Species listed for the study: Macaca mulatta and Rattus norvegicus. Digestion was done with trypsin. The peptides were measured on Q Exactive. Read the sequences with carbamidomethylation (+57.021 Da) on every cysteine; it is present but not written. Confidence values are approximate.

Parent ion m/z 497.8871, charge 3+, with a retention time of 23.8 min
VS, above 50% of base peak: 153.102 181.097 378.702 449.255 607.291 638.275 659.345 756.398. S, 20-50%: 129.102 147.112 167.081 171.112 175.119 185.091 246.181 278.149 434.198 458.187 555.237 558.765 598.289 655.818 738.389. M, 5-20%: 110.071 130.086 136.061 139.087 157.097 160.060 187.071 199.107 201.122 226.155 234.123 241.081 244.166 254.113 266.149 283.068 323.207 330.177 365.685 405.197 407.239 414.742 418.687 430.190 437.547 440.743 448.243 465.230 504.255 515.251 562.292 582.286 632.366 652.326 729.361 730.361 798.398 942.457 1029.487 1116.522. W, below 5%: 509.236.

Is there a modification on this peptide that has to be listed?
Yes, the following: phosphorylation on T1.

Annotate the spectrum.
157.10: PS-CO internal, 167.08: PS-H2O internal, 175.12: y1, 181.10: b2-H3PO4, 185.09: PS internal, 187.07: GE internal, 226.16: PK internal, 278.15: b3-H3PO4, 323.21: PPK internal, 330.18: y6^2, 378.70: y7^2, 405.20: y12^3, 434.20: y4, 437.55: y13^3, 458.19: PSSGE internal, 465.23: p-H3PO4^3, 509.24: b6-H3PO4, 515.25: y10^2, 555.24: PPSSGE internal, 558.77: y11^2, 562.29: y5, 582.29: PPKSGD internal, 598.29: y12-H2O^2, 607.29: y12^2, 638.28: b7-H3PO4, 655.82: y13^2, 659.35: y6, 738.39: y7-H2O, 756.40: y7, 942.46: y9, 1029.49: y10, 1116.52: y11

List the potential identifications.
{"T(ph)PPSSGEPPKSGDR": "99%"}